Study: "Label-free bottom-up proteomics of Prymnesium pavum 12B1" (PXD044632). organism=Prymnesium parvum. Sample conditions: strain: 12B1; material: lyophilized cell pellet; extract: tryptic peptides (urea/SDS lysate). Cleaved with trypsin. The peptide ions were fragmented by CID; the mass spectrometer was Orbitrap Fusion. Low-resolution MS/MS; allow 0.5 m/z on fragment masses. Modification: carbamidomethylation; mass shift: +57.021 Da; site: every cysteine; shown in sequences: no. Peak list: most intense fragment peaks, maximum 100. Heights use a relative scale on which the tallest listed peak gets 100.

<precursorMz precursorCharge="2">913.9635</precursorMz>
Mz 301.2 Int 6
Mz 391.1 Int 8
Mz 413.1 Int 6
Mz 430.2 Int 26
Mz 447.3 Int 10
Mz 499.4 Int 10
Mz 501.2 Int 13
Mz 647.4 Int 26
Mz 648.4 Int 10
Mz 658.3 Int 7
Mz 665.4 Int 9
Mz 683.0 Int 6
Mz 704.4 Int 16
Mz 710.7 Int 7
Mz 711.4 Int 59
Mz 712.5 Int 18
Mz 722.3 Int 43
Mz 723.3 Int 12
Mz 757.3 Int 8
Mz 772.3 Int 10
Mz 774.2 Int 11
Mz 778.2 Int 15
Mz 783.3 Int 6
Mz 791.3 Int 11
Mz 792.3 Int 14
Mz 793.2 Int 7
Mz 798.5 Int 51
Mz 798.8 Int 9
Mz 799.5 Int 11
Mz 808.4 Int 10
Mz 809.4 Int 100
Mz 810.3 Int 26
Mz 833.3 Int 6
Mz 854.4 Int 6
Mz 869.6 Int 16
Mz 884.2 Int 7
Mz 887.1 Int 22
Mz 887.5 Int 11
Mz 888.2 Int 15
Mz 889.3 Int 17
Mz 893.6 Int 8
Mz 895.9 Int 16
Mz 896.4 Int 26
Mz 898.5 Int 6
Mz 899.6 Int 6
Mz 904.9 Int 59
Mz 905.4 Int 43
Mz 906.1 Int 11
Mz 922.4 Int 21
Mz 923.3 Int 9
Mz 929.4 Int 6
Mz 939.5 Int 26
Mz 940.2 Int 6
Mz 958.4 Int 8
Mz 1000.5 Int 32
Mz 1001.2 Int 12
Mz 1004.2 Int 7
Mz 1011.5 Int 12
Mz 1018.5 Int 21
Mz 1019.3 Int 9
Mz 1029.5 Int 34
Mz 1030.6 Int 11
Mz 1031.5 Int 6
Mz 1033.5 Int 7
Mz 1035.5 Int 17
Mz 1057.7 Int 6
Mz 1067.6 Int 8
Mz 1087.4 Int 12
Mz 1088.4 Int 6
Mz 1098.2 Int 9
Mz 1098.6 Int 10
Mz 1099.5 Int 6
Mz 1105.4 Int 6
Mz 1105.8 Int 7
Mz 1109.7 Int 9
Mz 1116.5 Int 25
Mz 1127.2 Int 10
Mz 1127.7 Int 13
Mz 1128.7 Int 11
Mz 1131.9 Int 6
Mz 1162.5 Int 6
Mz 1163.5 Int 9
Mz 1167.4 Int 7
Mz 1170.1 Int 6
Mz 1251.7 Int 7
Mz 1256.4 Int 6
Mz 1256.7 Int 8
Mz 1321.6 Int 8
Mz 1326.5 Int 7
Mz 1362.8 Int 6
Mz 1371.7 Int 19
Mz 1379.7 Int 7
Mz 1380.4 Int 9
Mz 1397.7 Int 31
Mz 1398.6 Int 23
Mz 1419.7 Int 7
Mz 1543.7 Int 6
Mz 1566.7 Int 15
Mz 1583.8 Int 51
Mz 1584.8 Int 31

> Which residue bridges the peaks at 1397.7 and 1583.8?
With a residue mass of 186.1, tryptophan (W) matches the gap of 186.1.

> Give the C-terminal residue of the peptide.
Lysine, written K.

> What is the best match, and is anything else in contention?
ALVTADEGSNASPLAWPK 0.99

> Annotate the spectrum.
430.2 (y3) | 501.2 (y4) | 711.4 (y6) | 712.5 (y6 13C) | 722.3 (y14^2) | 757.3 (b8) | 772.3 (y15^2) | 798.5 (y7) | 869.6 (y8) | 904.9 (p-18^2) | 958.4 (b10) | 1011.5 (b11-18) | 1029.5 (b11) | 1030.6 (b11 13C) | 1098.6 (b12-18) | 1116.5 (b12) | 1127.7 (y11) | 1128.7 (y11 13C) | 1256.7 (y12) | 1326.5 (b14) | 1371.7 (y13) | 1379.7 (b15-18) | 1397.7 (b15) | 1398.6 (b15 13C) | 1543.7 (y15) | 1566.7 (b16-17) | 1583.8 (b16) | 1584.8 (b16 13C)

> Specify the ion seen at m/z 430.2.
What appears at m/z 430.2 is y3, namely the last 3 residues (WPK), charge 1+.